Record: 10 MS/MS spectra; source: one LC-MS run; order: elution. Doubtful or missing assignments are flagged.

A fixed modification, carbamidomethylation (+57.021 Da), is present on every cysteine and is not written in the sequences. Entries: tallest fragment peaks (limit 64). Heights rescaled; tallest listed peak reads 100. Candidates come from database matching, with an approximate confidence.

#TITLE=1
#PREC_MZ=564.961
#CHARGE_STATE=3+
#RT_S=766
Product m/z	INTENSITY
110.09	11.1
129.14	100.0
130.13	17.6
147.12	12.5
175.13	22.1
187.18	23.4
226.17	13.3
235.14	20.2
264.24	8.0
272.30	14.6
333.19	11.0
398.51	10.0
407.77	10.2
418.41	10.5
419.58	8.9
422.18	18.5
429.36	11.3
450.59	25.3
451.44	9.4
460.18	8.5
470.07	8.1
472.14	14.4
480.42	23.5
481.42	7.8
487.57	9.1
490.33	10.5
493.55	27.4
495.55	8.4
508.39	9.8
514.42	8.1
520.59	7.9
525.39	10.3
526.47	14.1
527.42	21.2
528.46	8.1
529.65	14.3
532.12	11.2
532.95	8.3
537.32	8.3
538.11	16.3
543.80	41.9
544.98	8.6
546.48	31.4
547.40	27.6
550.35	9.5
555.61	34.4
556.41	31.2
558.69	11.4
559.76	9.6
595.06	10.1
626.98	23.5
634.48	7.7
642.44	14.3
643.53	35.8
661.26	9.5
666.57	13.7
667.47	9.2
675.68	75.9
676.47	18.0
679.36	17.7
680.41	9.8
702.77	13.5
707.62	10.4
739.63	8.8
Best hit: DVKPHNVM[Oxidation]IDHSKR via the M+1 peak 0.99
Molecular formula: C71H118N24O22S
Monoisotopic mass: 1690.8573 Da
Residues whose order the peaks leave open: D1-V2, H5-I9, H11-K13
Annotated peaks: 175.13: y1, 527.42: y4, 642.44: y5, 626.98: y10++, 675.68: y11++, 739.63: y12++, 520.59: y13-H2O+++, 187.18: a2, 110.09: imm. H, 528.46: y4 M+1

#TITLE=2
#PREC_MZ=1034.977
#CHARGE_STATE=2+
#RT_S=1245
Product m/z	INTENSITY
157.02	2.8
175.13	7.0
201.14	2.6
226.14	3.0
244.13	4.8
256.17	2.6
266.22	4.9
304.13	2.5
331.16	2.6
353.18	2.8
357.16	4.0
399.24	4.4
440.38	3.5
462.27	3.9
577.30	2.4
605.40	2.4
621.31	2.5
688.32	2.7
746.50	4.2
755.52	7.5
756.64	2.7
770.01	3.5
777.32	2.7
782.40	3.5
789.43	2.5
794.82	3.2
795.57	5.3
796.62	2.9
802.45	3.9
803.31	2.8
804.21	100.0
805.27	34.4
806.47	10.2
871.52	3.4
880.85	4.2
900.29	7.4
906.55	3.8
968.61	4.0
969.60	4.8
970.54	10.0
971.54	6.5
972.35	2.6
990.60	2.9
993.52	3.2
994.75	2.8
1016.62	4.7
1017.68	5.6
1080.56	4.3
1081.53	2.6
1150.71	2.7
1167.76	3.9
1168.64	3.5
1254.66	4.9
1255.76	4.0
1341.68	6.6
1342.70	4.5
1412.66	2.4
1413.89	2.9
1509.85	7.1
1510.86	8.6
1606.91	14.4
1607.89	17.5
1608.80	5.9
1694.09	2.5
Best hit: SSSLSPPASSSSSTPSSNSASR via the M+1 peak 0.99
Molecular formula: C80H134N26O38
Monoisotopic mass: 2066.9352 Da
Residues whose order the peaks leave open: S1-S5, T14-S16, S17-R22
Annotated peaks: 621.31: y6, 906.55: y9, 993.52: y10, 1080.56: y11, 1254.66: y13, 1341.68: y14, 1412.66: y15, 1509.85: y16, 755.52: y16++, 1606.91: y17, 804.21: y17++, 462.27: b5, 357.16: b4-H2O, 970.54: b11-H2O, 971.54: b11-H2O M+1, 1081.53: y11 M+1, 1255.76: y13 M+1, 1607.89: y17 M+1

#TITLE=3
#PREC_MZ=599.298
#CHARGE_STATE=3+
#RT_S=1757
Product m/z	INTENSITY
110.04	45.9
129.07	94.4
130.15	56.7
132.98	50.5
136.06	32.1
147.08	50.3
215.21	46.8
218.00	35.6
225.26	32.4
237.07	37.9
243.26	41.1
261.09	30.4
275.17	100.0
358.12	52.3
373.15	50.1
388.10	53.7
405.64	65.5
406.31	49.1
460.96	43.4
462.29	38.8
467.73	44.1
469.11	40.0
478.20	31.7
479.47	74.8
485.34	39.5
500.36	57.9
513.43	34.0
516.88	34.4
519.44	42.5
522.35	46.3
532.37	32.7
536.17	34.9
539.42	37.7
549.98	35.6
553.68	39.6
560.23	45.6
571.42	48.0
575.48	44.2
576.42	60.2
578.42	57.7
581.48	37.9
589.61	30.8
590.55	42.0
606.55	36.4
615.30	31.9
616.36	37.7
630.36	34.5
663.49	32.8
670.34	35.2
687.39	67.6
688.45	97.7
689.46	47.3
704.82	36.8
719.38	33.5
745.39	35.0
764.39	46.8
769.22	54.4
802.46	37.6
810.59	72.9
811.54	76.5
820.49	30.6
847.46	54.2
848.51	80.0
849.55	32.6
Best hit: EIVHVQGGQ[Deamidated]CGNQIGAK 0.70 / EIVHVQGGQCGNQIGAK via the M+1 peak 0.15 / EIVHVQGGQCGN[Deamidated]QIGAK 0.05 / EIVHVQGGQCGNQ[Deamidated]IGAK 0.05
Annotated peaks under the best match: 147.08: y1, 275.17: y3, 630.36: y6, 687.39: y7, 847.46: y8, 578.42: b5, 820.49: b8, 704.82: b13++, 129.07: y1-H2O, 215.21: a2, 110.04: imm. H

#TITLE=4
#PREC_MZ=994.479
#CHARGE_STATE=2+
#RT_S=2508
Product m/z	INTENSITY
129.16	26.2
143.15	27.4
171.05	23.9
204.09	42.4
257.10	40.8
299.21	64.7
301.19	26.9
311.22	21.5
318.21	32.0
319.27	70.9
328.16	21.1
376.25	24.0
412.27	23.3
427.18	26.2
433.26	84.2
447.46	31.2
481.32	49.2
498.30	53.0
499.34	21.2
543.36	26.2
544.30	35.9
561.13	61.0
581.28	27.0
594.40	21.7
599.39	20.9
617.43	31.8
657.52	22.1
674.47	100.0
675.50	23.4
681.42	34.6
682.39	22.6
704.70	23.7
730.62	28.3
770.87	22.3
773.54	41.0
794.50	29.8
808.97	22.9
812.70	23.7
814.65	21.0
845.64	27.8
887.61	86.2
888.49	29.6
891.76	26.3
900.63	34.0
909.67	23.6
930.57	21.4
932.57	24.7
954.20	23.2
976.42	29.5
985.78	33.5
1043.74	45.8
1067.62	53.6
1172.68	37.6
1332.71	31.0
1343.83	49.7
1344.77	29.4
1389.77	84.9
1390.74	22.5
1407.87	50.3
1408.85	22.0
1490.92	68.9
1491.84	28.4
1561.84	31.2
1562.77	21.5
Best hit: AVQQATGCEGVNVLQNN[Deamidated]GK 0.85 / AVQQATGCEGVNVLQN[Deamidated]NGK 0.10
Localization is not certain.
Molecular formula: C80H134N26O31S
Monoisotopic mass: 1986.9429 Da
Residues whose order the peaks leave open: A1-V2, G10-V11, L14-Q15, G18-K19
Annotated peaks under the best match: 204.09: y2, 319.27: y3, 433.26: y4, 674.47: y6, 773.54: y7, 887.61: y8, 1043.74: y10, 1172.68: y11, 1332.71: y12, 1389.77: y13, 1490.92: y14, 1561.84: y15, 845.64: y16++, 909.67: y17++, 299.21: b3, 498.30: b5, 599.39: b6, 129.16: y1-H2O, 301.19: y3-H2O, 543.36: y5-H2O, 544.30: y5-NH3, 657.52: y6-NH3, 481.32: b5-NH3, 581.28: b6-H2O, 143.15: a2, 985.78: p-H2O++, 499.34: b5 M+1, 675.50: y6 M+1, 888.49: y8 M+1, 1390.74: y13 M+1, 1491.84: y14 M+1, 1562.77: y15 M+1

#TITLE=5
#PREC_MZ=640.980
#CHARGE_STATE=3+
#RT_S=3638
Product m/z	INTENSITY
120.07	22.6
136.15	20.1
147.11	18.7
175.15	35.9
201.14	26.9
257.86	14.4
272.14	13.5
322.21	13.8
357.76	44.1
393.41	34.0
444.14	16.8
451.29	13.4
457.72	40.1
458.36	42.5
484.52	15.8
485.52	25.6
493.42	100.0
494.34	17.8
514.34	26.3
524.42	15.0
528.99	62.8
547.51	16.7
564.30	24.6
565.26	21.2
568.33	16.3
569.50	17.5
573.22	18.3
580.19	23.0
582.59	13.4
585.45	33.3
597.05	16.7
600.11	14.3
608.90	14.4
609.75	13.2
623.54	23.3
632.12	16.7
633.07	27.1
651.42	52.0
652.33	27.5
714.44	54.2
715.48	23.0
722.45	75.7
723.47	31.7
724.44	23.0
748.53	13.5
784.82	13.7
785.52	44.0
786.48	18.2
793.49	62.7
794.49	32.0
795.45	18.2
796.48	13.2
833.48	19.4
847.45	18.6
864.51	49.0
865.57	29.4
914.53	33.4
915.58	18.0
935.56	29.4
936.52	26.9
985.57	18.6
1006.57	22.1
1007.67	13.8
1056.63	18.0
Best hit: RSAAQAEAEAAAAAAEFER via the M+1 peak 0.99
Molecular formula: C79H126N26O30
Monoisotopic mass: 1918.9133 Da
Residues whose order the peaks leave open: R1-Q5, A15-E16, F17-E18
Annotated peaks: 175.15: y1, 451.29: y3, 651.42: y5, 722.45: y6, 793.49: y7, 864.51: y8, 935.56: y9, 1006.57: y10, 514.34: b5, 257.86: b5++, 585.45: b6, 714.44: b7, 357.76: b7++, 785.52: b8, 393.41: b8++, 914.53: b9, 457.72: b9++, 985.57: b10, 493.42: b10++, 1056.63: b11, 528.99: b11++, 564.30: b12++, 600.11: b13++, 847.45: y8-NH3, 484.52: b10-H2O++, 568.33: y11++ or b6-NH3, 120.07: imm. F, 652.33: y5 M+1, 715.48: b7 M+1, 723.47: y6 M+1, 786.48: b8 M+1, 794.49: y7 M+1, 865.57: y8 M+1, 915.58: b9 M+1, 1007.67: y10 M+1

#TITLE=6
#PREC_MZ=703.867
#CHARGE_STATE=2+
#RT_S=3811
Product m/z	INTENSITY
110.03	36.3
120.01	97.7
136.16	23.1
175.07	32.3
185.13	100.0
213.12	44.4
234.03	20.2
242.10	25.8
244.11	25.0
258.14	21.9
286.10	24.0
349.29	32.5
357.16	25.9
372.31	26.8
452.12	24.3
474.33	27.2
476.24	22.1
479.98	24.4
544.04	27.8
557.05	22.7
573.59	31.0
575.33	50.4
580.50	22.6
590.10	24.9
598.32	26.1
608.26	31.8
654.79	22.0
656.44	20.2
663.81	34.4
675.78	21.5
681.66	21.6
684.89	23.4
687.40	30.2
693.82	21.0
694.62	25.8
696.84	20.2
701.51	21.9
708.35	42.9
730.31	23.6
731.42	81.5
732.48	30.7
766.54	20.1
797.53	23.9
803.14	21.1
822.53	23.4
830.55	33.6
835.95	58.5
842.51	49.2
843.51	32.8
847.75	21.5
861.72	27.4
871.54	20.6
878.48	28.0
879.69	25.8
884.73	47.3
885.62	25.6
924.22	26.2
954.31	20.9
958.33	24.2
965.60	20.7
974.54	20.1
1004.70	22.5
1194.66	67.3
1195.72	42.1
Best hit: VLGN[Deamidated]GSFGVVTEAR 0.95
Molecular formula: C61H99N17O21
Monoisotopic mass: 1405.7201 Da
Residues whose order the peaks leave open: V1-L2, G3-G5, G8-V9, T11-A13
Annotated peaks: 175.07: y1, 476.24: y4, 575.33: y5, 731.42: y7, 878.48: y8, 965.60: y9, 1194.66: y12, 213.12: b2, 656.44: y6-H2O, 185.13: a2, 357.16: y3-H2O or a4, 120.01: imm. F, 732.48: y7 M+1, 1195.72: y12 M+1

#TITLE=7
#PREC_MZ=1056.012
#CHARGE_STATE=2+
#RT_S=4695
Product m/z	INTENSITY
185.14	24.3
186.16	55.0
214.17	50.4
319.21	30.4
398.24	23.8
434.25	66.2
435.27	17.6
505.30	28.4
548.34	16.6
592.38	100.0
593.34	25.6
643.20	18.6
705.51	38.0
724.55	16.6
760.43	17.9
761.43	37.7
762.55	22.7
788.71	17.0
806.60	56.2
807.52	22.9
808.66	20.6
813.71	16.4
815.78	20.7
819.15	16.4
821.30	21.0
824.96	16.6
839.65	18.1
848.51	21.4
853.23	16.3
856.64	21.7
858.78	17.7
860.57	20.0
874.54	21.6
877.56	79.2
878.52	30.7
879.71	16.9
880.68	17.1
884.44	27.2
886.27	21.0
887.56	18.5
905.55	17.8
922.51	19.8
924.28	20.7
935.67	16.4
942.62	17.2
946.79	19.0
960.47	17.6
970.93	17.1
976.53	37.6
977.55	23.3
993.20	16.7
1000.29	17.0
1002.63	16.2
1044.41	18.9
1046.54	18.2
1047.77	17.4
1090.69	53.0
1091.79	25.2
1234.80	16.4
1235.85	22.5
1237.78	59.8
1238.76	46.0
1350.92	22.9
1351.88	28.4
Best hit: NVTTSEEIFNVATISAN[Deamidated]GDK 0.98
Molecular formula: C89H143N23O36
Monoisotopic mass: 2110.0066 Da
Residues whose order the peaks leave open: N1-V2, S5-E7, G18-K20
Annotated peaks: 319.21: y3, 434.25: y4, 505.30: y5, 592.38: y6, 705.51: y7, 806.60: y8, 877.56: y9, 976.53: y10, 1090.69: y11, 1237.78: y12, 1350.92: y13, 848.51: y16++, 214.17: b2, 761.43: b7, 874.54: b8, 1234.80: b11, 860.57: y9-NH3, 398.24: b4-H2O, 856.64: b8-H2O, 186.16: a2, 435.27: y4 M+1, 593.34: y6 M+1, 762.55: b7 M+1, 807.52: y8 M+1, 878.52: y9 M+1, 977.55: y10 M+1, 1091.79: y11 M+1, 1238.76: y12 M+1

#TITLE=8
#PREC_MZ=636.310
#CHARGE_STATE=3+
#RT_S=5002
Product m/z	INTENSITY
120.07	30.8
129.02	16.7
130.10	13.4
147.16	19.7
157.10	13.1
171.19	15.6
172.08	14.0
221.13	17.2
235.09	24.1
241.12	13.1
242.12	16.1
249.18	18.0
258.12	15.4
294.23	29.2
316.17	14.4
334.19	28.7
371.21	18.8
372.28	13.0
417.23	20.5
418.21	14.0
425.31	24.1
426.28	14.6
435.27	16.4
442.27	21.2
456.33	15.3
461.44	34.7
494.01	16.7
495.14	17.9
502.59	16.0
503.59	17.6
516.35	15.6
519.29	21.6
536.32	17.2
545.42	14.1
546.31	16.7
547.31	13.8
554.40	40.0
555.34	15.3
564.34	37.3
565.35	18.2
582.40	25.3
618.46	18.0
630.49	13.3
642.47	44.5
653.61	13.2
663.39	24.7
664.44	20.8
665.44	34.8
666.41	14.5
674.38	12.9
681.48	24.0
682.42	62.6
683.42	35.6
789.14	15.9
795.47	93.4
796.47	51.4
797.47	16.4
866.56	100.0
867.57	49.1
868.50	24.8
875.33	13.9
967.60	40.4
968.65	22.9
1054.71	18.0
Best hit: M[Oxidation]SVTFVGNSTAIQEMFK via the M+1 peak 0.99
Molecular formula: C83H132N20O27S2
Monoisotopic mass: 1904.9012 Da
Residues whose order the peaks leave open: M1-S2, G7-N8
Annotated peaks: 147.16: y1, 294.23: y2, 425.31: y3, 554.40: y4, 682.42: y5, 795.47: y6, 866.56: y7, 967.60: y8, 1054.71: y9, 235.09: b2, 334.19: b3, 435.27: b4, 582.40: b5, 681.48: b6, 536.32: y4-H2O, 316.17: b3-H2O, 417.23: b4-H2O, 564.34: b5-H2O, 461.44: b9-H2O++, 120.07: imm. F, 555.34: y4 M+1, 565.35: b5-H2O M+1, 683.42: y5 M+1, 796.47: y6 M+1, 867.57: y7 M+1, 968.65: y8 M+1

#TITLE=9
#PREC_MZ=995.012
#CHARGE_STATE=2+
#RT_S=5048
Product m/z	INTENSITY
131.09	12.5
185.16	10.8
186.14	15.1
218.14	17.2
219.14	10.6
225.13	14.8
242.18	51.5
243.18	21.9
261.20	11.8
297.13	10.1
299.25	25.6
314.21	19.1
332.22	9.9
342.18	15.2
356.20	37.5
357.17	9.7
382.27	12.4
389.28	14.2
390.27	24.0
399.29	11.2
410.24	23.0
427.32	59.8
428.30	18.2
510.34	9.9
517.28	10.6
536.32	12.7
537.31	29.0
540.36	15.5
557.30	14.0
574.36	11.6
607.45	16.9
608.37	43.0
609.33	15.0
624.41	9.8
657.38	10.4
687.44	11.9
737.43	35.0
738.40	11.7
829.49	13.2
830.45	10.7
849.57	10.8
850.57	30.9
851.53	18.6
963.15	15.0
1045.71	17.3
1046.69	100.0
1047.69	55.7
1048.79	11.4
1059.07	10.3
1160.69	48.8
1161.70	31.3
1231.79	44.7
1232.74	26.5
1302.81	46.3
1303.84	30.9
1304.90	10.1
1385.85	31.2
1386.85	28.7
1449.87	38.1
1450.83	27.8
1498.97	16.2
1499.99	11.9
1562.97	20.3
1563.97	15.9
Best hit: IQNAIM[Oxidation]AANPVLEAFGN[Deamidated]AK 0.50
Annotated peaks: 218.14: y2, 390.27: y4, 537.31: y5, 608.37: y6, 737.43: y7, 850.57: y8, 1046.69: y10, 1160.69: y11, 1231.79: y12, 1302.81: y13, 1449.87: y14, 1562.97: y15, 242.18: b2, 356.20: b3, 427.32: b4, 540.36: b5, 687.44: b6, 829.49: b8, 225.13: b2-NH3, 410.24: b4-NH3, 399.29: a4, 357.17: b3 M+1, 428.30: b4 M+1, 609.33: y6 M+1, 738.40: y7 M+1, 851.53: y8 M+1, 1047.69: y10 M+1, 1161.70: y11 M+1, 1232.74: y12 M+1, 1303.84: y13 M+1, 1450.83: y14 M+1, 1563.97: y15 M+1

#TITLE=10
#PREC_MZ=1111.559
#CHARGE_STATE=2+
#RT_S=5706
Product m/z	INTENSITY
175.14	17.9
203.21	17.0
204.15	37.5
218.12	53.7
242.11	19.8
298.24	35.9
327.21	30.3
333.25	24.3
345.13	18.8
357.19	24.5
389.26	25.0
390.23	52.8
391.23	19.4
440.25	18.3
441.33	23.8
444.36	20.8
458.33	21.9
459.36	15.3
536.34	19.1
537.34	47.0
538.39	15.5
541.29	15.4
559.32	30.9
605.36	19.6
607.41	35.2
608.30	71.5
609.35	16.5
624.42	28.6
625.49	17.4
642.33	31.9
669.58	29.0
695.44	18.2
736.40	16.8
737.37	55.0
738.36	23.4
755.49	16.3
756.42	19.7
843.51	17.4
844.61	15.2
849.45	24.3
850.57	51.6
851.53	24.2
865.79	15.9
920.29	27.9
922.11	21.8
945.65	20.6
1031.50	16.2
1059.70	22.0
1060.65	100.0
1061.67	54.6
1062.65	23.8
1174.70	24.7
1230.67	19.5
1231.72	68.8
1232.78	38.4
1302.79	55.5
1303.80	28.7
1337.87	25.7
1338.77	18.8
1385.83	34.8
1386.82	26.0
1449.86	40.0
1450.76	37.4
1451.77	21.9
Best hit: TTIQDTIM[Oxidation]AGNPILEAFGN[Deamidated]AK 0.99
Molecular formula: C96H156N24O34S
Monoisotopic mass: 2221.0936 Da
Residues whose order the peaks leave open: I3-Q4, T6-I7, P12-I13, A20-K21
Annotated peaks: 218.12: y2, 333.25: y3, 390.23: y4, 537.34: y5, 608.30: y6, 737.37: y7, 850.57: y8, 1060.65: y10, 1174.70: y11, 1231.72: y12, 1302.79: y13, 1449.86: y14, 203.21: b2, 444.36: b4, 559.32: b5, 298.24: b3-H2O, 541.29: b5-H2O, 642.33: b6-H2O, 755.49: b7-H2O, 756.42: b7-NH3, 1031.50: b10-NH3, 175.14: a2, 391.23: y4 M+1, 538.39: y5 M+1, 609.35: y6 M+1, 738.36: y7 M+1, 851.53: y8 M+1, 1061.67: y10 M+1, 1232.78: y12 M+1, 1303.80: y13 M+1, 1450.76: y14 M+1

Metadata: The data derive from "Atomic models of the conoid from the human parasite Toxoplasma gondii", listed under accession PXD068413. Taxonomy: Toxoplasma gondii. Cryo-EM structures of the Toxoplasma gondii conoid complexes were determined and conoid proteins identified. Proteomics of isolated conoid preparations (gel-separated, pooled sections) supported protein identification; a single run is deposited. Enzymatic digestion was performed using trypsin. Spectra were acquired on Orbitrap Eclipse. MS2 resolution: low (0.5 m/z tolerance).